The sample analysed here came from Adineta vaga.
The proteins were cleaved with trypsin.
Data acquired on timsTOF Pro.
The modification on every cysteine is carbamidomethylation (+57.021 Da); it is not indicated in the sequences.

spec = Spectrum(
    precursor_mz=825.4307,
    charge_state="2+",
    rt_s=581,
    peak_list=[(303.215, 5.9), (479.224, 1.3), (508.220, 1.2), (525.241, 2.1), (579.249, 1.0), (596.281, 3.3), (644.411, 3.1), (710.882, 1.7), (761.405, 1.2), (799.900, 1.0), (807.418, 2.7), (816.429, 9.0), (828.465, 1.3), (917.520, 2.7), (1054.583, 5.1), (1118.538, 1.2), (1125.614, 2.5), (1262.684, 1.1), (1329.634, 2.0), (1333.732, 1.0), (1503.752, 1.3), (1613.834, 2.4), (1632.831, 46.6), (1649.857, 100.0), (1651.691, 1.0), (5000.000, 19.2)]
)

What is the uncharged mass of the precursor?
1648.847 Da, found by subtracting 1.00728 from the m/z and multiplying the difference by 2.

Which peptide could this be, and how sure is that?
#1 QTSAHAHCILLDKR, high, 99%

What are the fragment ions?
303.215 [y2] | 644.411 [y5] | 917.520 [y7] | 1054.583 [y8] | 1125.614 [y9] | 1262.684 [y10] | 1333.732 [y11] | 710.882 [y12^2] | 761.405 [y13^2] | 525.241 [b5] | 596.281 [b6] | 508.220 [b5-17] | 579.249 [b6-17] | 1329.634 [b12-18] | 816.429 [precursor-18^2] | 1649.857 [precursor]